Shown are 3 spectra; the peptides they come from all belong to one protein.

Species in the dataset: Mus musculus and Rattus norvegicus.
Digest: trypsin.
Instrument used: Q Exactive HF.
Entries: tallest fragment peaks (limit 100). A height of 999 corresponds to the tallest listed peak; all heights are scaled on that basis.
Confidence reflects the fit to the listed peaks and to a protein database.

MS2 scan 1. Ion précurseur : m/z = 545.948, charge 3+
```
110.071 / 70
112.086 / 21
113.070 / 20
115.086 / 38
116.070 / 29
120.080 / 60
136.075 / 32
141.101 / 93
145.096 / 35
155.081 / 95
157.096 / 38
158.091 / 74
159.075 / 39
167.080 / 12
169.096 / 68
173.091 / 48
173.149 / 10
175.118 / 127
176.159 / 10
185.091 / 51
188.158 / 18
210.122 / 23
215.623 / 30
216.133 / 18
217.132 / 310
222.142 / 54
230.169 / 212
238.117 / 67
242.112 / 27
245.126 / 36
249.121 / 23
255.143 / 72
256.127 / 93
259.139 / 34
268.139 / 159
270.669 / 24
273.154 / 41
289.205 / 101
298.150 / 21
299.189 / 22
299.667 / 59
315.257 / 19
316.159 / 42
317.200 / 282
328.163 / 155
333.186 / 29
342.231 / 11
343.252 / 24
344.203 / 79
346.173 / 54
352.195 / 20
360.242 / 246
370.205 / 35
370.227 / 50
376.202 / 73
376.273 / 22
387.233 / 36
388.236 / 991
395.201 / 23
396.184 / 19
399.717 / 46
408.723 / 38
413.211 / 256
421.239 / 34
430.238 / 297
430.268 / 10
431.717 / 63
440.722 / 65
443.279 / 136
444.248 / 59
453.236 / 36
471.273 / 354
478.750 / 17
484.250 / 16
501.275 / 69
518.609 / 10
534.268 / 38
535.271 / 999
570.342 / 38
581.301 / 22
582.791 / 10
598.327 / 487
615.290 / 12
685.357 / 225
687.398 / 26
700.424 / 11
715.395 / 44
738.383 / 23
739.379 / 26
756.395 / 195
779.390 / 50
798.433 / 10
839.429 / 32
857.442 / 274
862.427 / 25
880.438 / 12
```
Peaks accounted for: {"y1": 175.118, "y3": 333.186, "y4": 430.238, "y4^2": 215.623, "y5": 501.275, "y6": 598.327, "y6^2": 299.667, "y7": 685.357, "y8": 756.395, "y9": 857.442, "b1": 317.200, "b2": 388.236, "b3": 535.271, "b5": 779.390, "b6": 880.438, "y1-17": 158.091, "y2-17": 259.139, "y3-17": 316.159, "y4-17": 413.211, "y5-17": 484.250, "y6-17": 581.301, "y8-18": 738.383, "y9-18": 839.429, "b2-18": 370.227, "b3-64": 471.273, "b5-64": 715.395, "b6-18": 862.427, "a1": 289.205, "a2": 360.242, "int(PA-28)": 141.101, "int(TA-28)": 145.096, "int(PG)": 155.081, "int(SP-28)": 157.096, "int(AS)": 159.075, "int(SP-18)": 167.080, "int(PA)": 169.096, "int(TA)": 173.091, "int(SP)": 185.091, "int(PF-28)": 217.132, "int(ASP-18)": 238.117, "int(PF)": 245.126, "int(FT)": 249.121, "int(ASP)": 256.127, "int(PFT-18)": 328.163, "int(PFT)": 346.173, "imm(R-17)": 112.086, "imm(F)": 120.080, "intact tag": 230.169}
Best candidate: (+229.16)-SAM(+15.99)PFTASPAPGTR [0.99]

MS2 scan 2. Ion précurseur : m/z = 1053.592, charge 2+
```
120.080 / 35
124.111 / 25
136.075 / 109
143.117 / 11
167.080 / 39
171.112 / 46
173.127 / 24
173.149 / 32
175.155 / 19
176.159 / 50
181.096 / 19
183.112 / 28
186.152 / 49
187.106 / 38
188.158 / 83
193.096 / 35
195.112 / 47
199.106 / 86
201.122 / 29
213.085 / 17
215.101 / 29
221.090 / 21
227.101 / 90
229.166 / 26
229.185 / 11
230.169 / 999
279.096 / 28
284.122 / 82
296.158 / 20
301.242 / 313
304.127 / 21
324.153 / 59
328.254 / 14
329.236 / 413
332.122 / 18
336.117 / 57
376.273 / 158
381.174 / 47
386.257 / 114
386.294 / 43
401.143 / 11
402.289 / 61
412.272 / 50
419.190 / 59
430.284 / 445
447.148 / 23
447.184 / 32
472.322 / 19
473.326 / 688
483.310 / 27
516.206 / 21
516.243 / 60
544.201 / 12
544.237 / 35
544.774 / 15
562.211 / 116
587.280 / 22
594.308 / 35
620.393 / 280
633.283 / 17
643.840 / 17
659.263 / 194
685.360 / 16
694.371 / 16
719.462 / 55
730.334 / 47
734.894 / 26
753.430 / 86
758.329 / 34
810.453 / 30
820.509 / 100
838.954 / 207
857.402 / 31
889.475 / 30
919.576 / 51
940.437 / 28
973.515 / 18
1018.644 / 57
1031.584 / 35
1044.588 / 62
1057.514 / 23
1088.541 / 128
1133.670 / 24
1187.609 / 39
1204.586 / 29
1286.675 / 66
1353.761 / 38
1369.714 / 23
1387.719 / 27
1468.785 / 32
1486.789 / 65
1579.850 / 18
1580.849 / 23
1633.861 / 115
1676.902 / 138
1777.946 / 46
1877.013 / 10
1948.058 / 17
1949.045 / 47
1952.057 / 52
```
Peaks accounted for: {"y1": 376.273, "y2": 473.326, "y3": 620.393, "y4": 719.462, "y5": 820.509, "y6": 919.576, "y7": 1018.644, "y8": 1133.670, "y10": 1353.761, "y12": 1579.850, "y13": 1676.902, "y13^2": 838.954, "y14": 1777.946, "y14^2": 889.475, "b1": 329.236, "b2": 430.284, "b5": 753.430, "b6": 810.453, "b7": 973.515, "b8": 1088.541, "b9": 1187.609, "b10": 1286.675, "b11": 1387.719, "b12": 1486.789, "b13": 1633.861, "b2-18": 412.272, "b11-18": 1369.714, "b12-18": 1468.785, "a1": 301.242, "a2": 402.289, "prec-18^2": 1044.588, "int(TP-28)": 171.112, "int(VT-28)": 173.127, "int(TP-18)": 181.096, "int(VT-18)": 183.112, "int(DV-28)": 187.106, "int(GY-28)": 193.096, "int(PP)": 195.112, "int(TP)": 199.106, "int(VT)": 201.122, "int(DV)": 215.101, "int(GY)": 221.090, "int(PE)": 227.101, "int(YD)": 279.096, "int(PEG)": 284.122, "int(TPP)": 296.158, "int(PPE)": 324.153, "int(GYD)": 336.117, "int(PPEG)": 381.174, "int(PEGY)": 447.184, "int(PPEGY)": 544.237, "int(PEGYD)": 562.211, "int(PPEGYD)": 659.263, "imm(F)": 120.080, "imm(Y)": 136.075, "intact tag": 230.169, "y12 isotope": 1580.849}
Best candidate: (+229.16)-VTPPEGYDVVTVFPK(+229.16) [0.99]

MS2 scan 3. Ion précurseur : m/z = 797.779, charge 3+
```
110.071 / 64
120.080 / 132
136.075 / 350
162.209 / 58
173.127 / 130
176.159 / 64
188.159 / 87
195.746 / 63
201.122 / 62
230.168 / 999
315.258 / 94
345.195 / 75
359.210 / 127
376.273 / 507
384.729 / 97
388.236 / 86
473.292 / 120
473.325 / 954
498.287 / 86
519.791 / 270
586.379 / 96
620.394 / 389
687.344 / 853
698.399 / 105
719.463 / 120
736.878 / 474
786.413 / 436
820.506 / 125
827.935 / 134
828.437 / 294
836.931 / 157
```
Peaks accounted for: {"y1": 376.273, "y2": 473.325, "y3": 620.394, "y4": 719.463, "y5": 820.506, "b1": 359.210, "b7^2": 519.791, "b10^2": 687.344, "b11^2": 736.878, "b12^2": 786.413, "b13^2": 836.931, "b2-17": 498.287, "b4-17": 698.399, "b13-18^2": 827.935, "a3": 586.379, "int(VT-28)": 173.127, "int(VT)": 201.122, "imm(F)": 120.080, "imm(Y)": 136.075, "intact tag": 230.168}
Best candidate: (+229.16)-ERVTPPEGYDVVTVFPK(+229.16) [0.99]

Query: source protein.
PDZ and LIM domain protein 1 (Pdlim1, P52944, Rattus norvegicus).

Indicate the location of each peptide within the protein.
SAMPFTASPAPGTR (123-136), ERVTPPEGYDVVTVFPK (311-327), VTPPEGYDVVTVFPK (313-327).

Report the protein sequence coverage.
That is 31 of 327 residues, so 9%.